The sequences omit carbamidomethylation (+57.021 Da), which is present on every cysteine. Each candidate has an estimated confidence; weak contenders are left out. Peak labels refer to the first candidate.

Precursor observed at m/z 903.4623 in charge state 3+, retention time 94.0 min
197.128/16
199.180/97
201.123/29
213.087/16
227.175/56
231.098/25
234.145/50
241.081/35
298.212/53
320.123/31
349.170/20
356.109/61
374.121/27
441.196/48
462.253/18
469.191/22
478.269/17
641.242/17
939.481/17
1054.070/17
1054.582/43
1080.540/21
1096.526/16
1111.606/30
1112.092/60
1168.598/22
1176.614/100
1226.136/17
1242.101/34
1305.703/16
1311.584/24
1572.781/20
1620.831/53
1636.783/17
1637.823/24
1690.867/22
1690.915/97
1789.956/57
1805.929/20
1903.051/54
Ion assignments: {"a2": 199.18, "b2": 227.18, "b3": 298.21, "y4": 478.27, "y9": 1080.54, "y16": 1805.93}
ID: IIAM[Oxidation]CNIAGKPVICATQMLESMIK
P(correct): 70%
Alternative assignments: IIAMCNIAGKPVICATQM[Oxidation]LESMIK, 15%
Same sequence; the site is what is uncertain.
Source protein: Pyruvate kinase (SMACR_04927, A0A8S8ZME6)
Residues: 296-319
Measured neutral mass: 2707.365 Da

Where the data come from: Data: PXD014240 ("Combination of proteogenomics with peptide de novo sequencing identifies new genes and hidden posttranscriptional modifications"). The sample material stems from Sordaria macrospora. Experimental condition: strain: R19027 (wild type); genotype: wild type; genome: PRJNA391581; material: mycelium; time: 7 days; medium: BMM liquid medium; method: trypsin digestion, pH 8. The protein sample was treated with trypsin for digestion.